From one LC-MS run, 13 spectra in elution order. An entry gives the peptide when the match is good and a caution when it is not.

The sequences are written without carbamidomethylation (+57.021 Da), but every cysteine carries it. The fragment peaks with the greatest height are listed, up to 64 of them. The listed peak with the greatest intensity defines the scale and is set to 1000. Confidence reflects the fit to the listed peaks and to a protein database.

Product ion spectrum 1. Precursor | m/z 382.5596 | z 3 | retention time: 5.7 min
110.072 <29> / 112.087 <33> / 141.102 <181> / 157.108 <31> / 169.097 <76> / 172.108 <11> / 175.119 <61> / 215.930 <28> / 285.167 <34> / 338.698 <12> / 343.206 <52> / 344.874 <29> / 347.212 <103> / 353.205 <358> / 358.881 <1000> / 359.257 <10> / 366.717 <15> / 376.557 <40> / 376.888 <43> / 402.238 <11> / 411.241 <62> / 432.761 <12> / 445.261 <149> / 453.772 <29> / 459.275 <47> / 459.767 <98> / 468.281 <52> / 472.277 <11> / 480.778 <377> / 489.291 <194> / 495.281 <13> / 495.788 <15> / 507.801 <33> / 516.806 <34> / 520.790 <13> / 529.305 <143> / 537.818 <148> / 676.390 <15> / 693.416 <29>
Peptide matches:
#1 RGARLAGAFAR 35%
#2 another sequence or form 65%
Fragment assignments:
ion	m/z
R-NH3 immonium	112.087
y1-H2O	157.108
y1	175.119
b3	285.167
y7^2	353.205
precursor-H2O^3	376.557
precursor-NH3^3	376.888
y10^2	495.281

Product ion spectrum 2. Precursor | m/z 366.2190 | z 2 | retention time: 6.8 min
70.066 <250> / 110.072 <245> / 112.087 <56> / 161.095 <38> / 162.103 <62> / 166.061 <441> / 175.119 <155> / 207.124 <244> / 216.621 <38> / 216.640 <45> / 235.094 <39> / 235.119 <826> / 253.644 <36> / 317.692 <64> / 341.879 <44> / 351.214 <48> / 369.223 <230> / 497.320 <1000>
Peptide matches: not identified

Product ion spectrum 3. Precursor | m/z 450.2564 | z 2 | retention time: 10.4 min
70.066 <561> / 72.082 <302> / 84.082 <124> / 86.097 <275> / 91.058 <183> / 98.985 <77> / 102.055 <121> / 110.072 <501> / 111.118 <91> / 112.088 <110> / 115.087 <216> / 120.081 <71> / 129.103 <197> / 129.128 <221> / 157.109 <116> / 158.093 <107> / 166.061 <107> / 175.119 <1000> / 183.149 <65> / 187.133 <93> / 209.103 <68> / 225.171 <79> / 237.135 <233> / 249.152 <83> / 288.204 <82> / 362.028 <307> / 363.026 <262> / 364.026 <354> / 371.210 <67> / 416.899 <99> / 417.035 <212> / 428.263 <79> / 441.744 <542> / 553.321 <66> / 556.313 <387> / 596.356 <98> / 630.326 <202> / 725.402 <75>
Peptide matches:
#1 RISAPAER 70%
#2 another sequence or form 30%
Fragment assignments:
ion	m/z
P immonium	70.066
L/I immonium	86.097
E immonium	102.055
R-NH3 immonium	112.088
y1-H2O	157.109
y1-NH3	158.093
y1	175.119
b4	428.263
precursor-NH3^2	441.744
b6	596.356
y6	630.326
b7	725.402

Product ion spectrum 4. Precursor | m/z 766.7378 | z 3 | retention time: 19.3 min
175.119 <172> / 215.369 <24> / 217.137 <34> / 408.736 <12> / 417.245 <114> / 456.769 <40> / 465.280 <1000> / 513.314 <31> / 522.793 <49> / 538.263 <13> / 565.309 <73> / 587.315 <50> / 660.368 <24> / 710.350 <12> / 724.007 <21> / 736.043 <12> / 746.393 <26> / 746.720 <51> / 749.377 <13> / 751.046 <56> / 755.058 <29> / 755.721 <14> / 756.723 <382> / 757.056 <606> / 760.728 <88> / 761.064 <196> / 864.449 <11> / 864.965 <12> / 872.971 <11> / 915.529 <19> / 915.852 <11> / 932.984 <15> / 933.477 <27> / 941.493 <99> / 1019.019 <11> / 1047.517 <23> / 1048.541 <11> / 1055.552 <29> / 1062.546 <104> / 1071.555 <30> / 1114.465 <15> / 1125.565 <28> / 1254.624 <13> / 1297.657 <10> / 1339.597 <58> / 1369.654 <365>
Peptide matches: no confident match

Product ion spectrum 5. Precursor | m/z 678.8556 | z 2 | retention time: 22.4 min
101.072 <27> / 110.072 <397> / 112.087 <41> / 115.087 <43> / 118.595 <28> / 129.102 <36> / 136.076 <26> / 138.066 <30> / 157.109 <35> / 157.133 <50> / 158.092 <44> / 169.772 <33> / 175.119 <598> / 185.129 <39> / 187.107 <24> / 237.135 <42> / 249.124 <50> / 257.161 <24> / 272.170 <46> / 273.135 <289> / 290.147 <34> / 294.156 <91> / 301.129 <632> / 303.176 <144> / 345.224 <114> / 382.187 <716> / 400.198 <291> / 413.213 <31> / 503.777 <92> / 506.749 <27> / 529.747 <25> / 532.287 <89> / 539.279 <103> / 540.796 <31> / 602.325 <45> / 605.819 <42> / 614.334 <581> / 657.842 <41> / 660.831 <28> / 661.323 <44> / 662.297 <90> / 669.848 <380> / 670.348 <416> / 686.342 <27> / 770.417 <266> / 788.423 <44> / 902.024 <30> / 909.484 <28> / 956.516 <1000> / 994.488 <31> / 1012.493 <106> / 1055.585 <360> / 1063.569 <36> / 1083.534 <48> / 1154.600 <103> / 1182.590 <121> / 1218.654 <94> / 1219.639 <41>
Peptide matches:
#1 EFGPRPAQEAVR 95%
Calculated monoisotopic mass: 1355.6946 Da
Fragment assignments:
ion	m/z
Q immonium	101.072
R-NH3 immonium	112.087
y1-H2O	157.109
y1-NH3	158.092
y1	175.119
a2	249.124
y2-NH3	257.161
y3	345.224
y9-NH3^2	503.777
b9^2	506.749
y10-NH3^2	532.287
y10^2	540.796
y5	602.325
y11-NH3^2	605.819
y11^2	614.334
precursor-H2O^2	669.848
precursor-NH3^2	670.348
y7	770.417
y8-NH3	909.484
b9-H2O	994.488
b9	1012.493
y10-NH3	1063.569
b10	1083.534
a11	1154.600
b11	1182.590

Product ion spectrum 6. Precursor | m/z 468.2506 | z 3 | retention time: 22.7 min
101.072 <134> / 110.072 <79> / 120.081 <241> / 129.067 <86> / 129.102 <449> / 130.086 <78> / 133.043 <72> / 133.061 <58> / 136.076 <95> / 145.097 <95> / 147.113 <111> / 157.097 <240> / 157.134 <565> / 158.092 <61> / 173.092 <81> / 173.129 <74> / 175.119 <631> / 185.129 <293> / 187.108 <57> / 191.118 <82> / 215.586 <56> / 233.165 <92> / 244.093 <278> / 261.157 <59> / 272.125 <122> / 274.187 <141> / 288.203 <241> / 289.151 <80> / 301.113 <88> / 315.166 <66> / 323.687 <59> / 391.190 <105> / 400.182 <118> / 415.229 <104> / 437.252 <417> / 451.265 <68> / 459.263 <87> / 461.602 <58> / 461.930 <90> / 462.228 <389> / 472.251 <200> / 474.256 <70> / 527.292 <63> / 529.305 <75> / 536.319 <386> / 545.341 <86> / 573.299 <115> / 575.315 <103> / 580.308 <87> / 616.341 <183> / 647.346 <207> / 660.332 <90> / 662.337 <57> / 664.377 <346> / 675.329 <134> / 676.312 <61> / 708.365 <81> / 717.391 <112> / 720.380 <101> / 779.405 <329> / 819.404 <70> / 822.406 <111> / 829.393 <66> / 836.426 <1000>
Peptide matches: unidentified

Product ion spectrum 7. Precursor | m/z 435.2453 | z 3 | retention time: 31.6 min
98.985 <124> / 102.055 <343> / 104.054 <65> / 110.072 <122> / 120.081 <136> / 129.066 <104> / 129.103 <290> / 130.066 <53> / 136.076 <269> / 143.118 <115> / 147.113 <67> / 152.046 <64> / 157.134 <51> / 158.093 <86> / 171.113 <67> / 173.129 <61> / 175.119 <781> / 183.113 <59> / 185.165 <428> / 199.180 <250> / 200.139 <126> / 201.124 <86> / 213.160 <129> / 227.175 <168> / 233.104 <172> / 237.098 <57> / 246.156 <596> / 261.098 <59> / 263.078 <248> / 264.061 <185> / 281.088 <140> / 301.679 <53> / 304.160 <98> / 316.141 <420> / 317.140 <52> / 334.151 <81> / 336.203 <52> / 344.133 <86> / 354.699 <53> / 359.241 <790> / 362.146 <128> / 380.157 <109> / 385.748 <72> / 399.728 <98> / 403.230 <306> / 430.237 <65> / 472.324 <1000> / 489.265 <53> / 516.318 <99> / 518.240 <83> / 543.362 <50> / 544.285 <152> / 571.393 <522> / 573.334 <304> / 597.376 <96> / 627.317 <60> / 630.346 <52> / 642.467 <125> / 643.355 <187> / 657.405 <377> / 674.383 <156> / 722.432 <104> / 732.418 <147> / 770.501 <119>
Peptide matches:
#1 LDKSSVTGLVER 95%
Calculated monoisotopic mass: 1302.7143 Da
Fragment assignments:
ion	m/z
E immonium	102.055
y1-NH3	158.093
y1	175.119
a2	201.124
y2	304.160
y3	403.230
y4	516.318
y5	573.334
b6	630.346
y6	674.383

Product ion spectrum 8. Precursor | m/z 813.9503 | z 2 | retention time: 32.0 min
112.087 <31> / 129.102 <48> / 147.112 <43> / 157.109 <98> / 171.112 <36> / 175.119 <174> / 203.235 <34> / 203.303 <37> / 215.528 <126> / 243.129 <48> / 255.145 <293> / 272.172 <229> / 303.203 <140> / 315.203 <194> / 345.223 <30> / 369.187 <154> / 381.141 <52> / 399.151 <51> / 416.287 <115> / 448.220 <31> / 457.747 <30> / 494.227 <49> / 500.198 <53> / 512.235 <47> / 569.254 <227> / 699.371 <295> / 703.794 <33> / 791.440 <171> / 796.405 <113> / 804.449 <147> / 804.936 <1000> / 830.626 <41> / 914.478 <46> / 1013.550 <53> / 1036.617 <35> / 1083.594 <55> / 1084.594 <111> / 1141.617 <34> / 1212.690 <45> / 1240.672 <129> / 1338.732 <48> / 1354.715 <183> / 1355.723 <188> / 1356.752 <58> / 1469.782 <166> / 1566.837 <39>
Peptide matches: none found
Seems to contain ions of: RMLAAGTNVVAGVNPR [z=2] - y1 175.119, y2 272.172, b10 1013.550, y11 1083.594, b11 1084.594, b12 1141.617, y15 1469.782

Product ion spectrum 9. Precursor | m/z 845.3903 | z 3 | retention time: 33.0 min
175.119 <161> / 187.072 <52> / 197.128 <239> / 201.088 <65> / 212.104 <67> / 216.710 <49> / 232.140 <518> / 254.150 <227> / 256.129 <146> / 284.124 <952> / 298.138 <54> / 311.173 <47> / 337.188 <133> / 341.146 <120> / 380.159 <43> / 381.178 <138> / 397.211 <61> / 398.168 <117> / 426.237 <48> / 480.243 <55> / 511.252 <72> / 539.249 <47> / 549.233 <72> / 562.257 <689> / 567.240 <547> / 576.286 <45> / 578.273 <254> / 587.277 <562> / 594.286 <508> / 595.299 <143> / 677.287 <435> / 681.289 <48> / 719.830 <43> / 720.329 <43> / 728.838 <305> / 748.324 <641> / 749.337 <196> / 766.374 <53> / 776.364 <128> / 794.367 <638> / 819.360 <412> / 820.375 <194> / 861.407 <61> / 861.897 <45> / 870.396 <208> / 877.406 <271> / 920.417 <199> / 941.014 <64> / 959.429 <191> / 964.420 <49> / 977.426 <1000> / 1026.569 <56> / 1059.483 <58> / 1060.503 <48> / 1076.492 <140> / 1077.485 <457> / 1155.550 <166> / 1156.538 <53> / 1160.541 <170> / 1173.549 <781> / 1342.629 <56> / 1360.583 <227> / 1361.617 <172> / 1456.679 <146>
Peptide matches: no confident match

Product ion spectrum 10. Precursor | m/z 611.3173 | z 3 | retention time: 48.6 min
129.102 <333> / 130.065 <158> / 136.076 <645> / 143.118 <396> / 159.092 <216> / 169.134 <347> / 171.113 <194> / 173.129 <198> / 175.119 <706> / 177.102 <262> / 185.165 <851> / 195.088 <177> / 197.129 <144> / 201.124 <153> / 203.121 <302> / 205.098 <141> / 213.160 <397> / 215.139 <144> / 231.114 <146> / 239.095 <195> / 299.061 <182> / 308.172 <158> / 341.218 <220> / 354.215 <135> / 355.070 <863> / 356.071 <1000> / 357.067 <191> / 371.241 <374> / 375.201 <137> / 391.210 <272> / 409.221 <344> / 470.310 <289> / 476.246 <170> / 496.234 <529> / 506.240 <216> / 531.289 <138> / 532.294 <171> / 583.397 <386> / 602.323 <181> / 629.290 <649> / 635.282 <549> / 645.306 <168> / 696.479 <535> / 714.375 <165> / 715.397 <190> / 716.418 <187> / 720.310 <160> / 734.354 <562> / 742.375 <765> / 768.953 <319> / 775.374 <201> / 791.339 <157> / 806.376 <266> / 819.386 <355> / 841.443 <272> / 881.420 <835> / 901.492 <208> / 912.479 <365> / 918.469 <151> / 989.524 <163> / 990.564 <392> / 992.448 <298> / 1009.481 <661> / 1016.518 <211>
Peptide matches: not identified

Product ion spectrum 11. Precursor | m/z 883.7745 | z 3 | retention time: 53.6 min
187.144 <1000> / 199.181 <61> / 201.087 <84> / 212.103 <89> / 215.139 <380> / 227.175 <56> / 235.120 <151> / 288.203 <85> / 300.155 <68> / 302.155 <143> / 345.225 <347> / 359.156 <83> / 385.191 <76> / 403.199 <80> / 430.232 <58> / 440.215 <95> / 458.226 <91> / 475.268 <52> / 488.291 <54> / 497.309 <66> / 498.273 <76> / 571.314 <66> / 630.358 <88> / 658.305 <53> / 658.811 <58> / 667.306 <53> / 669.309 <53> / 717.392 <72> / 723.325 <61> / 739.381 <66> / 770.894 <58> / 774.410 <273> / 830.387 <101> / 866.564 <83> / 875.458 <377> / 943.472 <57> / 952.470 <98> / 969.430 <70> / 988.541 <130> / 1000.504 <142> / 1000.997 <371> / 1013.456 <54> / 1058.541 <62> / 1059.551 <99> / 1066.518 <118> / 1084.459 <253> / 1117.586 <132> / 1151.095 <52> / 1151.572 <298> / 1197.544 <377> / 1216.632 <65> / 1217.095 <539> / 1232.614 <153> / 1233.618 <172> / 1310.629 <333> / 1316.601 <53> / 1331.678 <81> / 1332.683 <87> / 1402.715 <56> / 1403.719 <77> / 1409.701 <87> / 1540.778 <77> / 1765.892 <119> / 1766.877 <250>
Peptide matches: no peptide assigned
Seems to contain ions of: GTAEVILDDDYTWAAK [z=2] - b4 359.156, b5 458.226, y4 475.268, y6 739.381, y8 969.430, y9 1084.459, y10 1197.544, y11 1310.629, y12 1409.701

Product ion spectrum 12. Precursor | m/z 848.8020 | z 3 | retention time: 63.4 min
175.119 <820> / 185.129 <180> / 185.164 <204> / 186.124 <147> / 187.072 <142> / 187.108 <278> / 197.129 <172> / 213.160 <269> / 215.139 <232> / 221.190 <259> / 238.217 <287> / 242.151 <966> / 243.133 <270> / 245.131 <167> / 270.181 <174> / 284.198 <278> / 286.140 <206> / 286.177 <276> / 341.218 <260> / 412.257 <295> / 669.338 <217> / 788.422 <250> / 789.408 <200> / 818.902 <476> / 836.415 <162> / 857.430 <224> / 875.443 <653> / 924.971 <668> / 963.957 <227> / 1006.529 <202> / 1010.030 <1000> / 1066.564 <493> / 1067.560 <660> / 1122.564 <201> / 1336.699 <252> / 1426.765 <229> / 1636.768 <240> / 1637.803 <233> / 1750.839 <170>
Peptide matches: not identified

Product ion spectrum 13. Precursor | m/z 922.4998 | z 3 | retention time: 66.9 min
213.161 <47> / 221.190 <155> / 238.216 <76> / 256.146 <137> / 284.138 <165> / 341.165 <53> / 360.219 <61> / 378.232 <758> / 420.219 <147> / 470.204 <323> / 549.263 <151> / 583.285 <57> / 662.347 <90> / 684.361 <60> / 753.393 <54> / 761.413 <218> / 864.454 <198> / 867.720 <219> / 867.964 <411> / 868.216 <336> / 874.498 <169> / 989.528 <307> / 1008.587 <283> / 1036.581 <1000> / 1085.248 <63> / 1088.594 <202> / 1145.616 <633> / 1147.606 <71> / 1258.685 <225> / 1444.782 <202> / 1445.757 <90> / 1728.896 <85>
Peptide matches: no confident match
Seems to contain ions of: VLAERDPAALPWGELGVDIVIESTGR [z=3] - b2 213.161, y4 420.219, y5 549.263, y6 662.347, y7 761.413, y8 874.498, y9 989.528, b10 1036.581, y10 1088.594, y11 1145.616

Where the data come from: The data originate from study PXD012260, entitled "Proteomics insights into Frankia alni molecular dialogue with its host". Sample species: Frankia alni ACN14a. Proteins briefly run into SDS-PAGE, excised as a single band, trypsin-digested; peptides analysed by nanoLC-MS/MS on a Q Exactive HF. Sample details: strain: ACN14a. Digest: trypsin.